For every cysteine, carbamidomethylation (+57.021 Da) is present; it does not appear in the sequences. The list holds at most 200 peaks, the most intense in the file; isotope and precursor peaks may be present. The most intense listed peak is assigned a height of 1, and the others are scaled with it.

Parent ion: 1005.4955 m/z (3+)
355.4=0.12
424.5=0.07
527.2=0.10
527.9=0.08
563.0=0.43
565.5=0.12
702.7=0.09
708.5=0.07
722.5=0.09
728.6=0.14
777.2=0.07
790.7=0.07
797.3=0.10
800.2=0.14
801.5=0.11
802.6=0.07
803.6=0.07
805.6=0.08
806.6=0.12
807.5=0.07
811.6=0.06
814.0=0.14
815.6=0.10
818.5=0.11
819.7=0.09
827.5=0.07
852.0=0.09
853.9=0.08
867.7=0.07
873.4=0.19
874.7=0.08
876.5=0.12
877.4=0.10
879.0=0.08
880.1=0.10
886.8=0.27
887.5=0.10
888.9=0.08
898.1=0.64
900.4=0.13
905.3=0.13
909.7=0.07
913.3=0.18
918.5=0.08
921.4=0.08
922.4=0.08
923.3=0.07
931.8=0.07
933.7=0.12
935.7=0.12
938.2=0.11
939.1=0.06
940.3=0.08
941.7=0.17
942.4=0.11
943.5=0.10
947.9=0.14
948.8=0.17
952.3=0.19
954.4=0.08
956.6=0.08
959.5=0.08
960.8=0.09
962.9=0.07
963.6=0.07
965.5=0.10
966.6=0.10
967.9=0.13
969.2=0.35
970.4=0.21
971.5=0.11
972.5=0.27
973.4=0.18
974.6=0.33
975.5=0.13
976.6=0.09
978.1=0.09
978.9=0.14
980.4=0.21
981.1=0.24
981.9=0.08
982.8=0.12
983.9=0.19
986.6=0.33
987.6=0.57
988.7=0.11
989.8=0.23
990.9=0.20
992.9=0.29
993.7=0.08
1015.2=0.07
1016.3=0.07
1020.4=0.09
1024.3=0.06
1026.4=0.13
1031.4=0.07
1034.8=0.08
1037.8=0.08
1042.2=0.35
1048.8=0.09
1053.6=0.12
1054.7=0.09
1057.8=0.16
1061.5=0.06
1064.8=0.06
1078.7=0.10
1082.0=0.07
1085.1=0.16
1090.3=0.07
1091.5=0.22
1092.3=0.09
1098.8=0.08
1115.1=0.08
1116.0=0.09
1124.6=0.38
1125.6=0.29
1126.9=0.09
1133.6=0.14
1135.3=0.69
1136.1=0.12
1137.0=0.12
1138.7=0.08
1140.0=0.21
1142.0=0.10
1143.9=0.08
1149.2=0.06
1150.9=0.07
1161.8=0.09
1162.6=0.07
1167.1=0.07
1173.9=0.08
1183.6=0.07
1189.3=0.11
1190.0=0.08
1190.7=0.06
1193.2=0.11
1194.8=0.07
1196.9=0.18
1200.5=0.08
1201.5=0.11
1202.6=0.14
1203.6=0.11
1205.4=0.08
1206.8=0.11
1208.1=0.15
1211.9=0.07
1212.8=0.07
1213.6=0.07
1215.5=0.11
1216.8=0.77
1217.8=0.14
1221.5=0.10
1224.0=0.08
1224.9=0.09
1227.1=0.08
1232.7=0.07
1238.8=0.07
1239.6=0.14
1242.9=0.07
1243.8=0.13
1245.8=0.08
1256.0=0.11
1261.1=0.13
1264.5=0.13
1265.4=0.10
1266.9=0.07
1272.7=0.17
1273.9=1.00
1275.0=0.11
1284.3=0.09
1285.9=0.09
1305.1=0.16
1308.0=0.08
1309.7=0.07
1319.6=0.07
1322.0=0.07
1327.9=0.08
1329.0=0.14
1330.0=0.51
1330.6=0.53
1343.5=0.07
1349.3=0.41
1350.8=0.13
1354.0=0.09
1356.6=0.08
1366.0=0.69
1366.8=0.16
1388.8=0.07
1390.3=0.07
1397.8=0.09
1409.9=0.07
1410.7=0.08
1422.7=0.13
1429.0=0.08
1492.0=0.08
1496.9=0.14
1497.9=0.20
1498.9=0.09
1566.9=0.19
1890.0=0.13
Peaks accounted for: 563.0 is y10 2+, 805.6 is y14 2+, 827.5 is y7, 956.6 is y8, 981.1 is b17 2+, 1042.2 is y17 2+, 1053.6 is y9, 1054.7 is y9 isotope, 1078.7 is b10, 1091.5 is y18 2+, 1124.6 is y10, 1125.6 is y10 isotope, 1135.3 is y19 2+, 1216.8 is y20 2+, 1239.6 is y11, 1273.9 is y21 2+ or b22 2+, 1330.0 is y22 2+, 1366.0 is y23 2+, 1890.0 is b16
Assignment: LGLALNYSVFYYEIQN(deam)APEQACHLAK as its M+1 isotope
Assignment confidence: likely
Also possible: LGLALNYSVFYYEIQ(deam)N(deam)APEQACHLAK [unlikely]
Protein match: 14-3-3 protein gamma (Ywhag, P61982)
Location: 173-198
Species: Mus musculus
Measured neutral mass: 3013.465 Da (M+1 peak)

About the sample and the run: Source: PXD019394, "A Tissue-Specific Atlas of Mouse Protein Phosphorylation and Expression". Sample origin: Mus musculus. Experimental condition: run type: fraction series; material: brain; extract: whole proteome, in-gel tryptic digest; fraction: 10. The sample was digested using trypsin. The measurements used LTQ Orbitrap as the mass spectrometer and CID for fragmentation. Low-resolution MS/MS; allow 0.5 m/z on fragment masses.